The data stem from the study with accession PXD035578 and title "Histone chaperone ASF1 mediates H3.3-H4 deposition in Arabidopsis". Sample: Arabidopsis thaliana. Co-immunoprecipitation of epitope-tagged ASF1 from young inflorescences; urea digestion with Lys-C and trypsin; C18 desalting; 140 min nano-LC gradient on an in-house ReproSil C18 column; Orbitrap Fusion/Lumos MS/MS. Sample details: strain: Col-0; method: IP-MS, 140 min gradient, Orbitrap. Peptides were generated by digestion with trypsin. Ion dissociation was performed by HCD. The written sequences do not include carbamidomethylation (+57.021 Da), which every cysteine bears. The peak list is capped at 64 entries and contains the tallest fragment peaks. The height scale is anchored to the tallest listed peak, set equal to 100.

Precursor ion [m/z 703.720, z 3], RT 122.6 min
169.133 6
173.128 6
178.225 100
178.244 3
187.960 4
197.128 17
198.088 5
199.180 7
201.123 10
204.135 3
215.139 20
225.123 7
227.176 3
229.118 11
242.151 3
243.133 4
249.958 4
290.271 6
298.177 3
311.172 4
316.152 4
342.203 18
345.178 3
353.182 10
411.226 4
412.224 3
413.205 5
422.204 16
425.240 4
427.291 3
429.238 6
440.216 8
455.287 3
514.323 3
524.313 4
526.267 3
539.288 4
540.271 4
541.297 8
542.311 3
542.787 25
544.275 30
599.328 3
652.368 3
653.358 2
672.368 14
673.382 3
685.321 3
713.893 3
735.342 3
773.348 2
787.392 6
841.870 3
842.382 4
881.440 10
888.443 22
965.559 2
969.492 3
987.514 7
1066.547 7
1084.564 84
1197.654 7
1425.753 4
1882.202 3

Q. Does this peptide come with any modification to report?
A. None.

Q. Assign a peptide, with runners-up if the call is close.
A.
  ELQSILDLLPVTDKPNEGK (99%)

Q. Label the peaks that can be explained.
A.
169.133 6 int PV-CO
173.128 6 int SI-CO
178.225 100 none
178.244 3 none
187.960 4 none
197.128 17 int PV
198.088 5 none
199.180 7 int IL-CO
201.123 10 int SI
204.135 3 y2
215.139 20 a2
225.123 7 b2-H2O
227.176 3 int IL
229.118 11 int LD
242.151 3 int LQ
243.133 4 b2
249.958 4 none
290.271 6 none
298.177 3 int PVT
311.172 4 none
316.152 4 y3-NH3
342.203 18 int ILD
345.178 3 int TDK
353.182 10 b3-H2O
411.226 4 none
412.224 3 none
413.205 5 int PVTD
422.204 16 none
425.240 4 none
427.291 3 none
429.238 6 int SILD
440.216 8 b4-H2O
455.287 3 int ILDL
514.323 3 none
524.313 4 none
526.267 3 y5-H2O
539.288 4 none
540.271 4 none
541.297 8 int PVTDK
542.311 3 none
542.787 25 y10++
544.275 30 y5
599.328 3 y11++
652.368 3 none
653.358 2 none
672.368 14 y6
673.382 3 none
685.321 3 none
713.893 3 none
735.342 3 none
773.348 2 none
787.392 6 y7
841.870 3 none
842.382 4 none
881.440 10 none
888.443 22 y8
965.559 2 none
969.492 3 y9-H2O
987.514 7 y9
1066.547 7 y10-H2O
1084.564 84 y10
1197.654 7 y11
1425.753 4 y13
1882.202 3 none